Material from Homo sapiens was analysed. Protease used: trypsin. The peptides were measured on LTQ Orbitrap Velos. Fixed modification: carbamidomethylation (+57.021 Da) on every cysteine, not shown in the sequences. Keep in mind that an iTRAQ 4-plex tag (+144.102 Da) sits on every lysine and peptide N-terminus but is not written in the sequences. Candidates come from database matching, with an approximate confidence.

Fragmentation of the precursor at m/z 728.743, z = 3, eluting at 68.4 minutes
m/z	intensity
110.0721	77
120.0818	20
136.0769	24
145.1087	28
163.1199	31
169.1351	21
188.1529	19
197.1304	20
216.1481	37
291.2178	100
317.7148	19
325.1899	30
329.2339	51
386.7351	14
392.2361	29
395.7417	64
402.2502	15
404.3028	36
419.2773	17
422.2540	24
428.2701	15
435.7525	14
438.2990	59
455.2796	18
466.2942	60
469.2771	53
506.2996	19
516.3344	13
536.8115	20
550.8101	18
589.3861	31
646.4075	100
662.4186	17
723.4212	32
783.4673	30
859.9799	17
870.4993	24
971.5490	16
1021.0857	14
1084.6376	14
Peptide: ALHPVQFYLTSHGGQLK [0.99]
Modified residues: only the fixed ones
Calculated monoisotopic mass: 2183.2095 Da
Explained intensity: 81%
Backbone bonds with an ion: 14 of 16
Source protein: tRNA methyltransferase 10 homolog A (TRMT10A, Q8TBZ6)
Location: 135-151
Organism: Homo sapiens
Precursor neutral mass: 2183.207 Da
Annotation:
291.22	y1
404.30	y2
589.39	y4
646.41	y5
783.47	y6
392.24	y6^2
870.50	y7
435.75	y7^2
971.55	y8
1084.64	y9
859.98	y14^2
216.15	b1
329.23	b2
466.29	b3
662.42	b5
395.74	b6^2
469.28	b7^2
550.81	b8^2
386.74	b6-H2O^2
188.15	a1
438.30	a3
169.14	internal PV-CO
197.13	internal PV
325.19	internal PVQ
110.07	Imm-H
120.08	Imm-F
136.08	Imm-Y
145.11	intact tag